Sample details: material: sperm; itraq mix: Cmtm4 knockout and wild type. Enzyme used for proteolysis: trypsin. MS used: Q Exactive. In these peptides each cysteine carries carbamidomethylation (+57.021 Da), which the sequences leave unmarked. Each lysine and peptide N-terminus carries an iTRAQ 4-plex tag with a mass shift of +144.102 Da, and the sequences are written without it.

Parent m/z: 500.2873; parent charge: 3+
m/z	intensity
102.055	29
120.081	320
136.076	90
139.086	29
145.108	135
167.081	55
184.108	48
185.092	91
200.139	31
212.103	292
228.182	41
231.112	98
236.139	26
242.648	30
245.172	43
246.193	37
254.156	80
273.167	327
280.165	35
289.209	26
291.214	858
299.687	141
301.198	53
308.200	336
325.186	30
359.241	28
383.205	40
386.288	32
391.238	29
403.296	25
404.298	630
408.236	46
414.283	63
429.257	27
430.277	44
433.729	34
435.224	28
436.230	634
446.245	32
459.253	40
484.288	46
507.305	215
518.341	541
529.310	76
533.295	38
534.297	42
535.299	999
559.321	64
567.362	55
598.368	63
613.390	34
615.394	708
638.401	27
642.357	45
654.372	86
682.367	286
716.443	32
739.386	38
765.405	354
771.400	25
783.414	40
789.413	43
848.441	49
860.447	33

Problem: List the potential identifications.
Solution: QYVFTTPNIK, 99%

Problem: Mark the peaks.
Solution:
mz,ion
291.21,y1
404.30,y2
518.34,y3
615.39,y4
308.20,y4 2+
716.44,y5
273.17,b1
436.23,b2
535.30,b3
682.37,b4
783.41,b5
386.29,y2-H2O
598.37,y4-NH3
299.69,y4-NH3 2+
765.41,b5-H2O
245.17,a1
408.24,a2
507.31,a3
654.37,a4
184.11,internal PN-CO
212.10,internal PN
325.19,internal PNI
120.08,Imm-F
136.08,Imm-Y
145.11,cleaved tag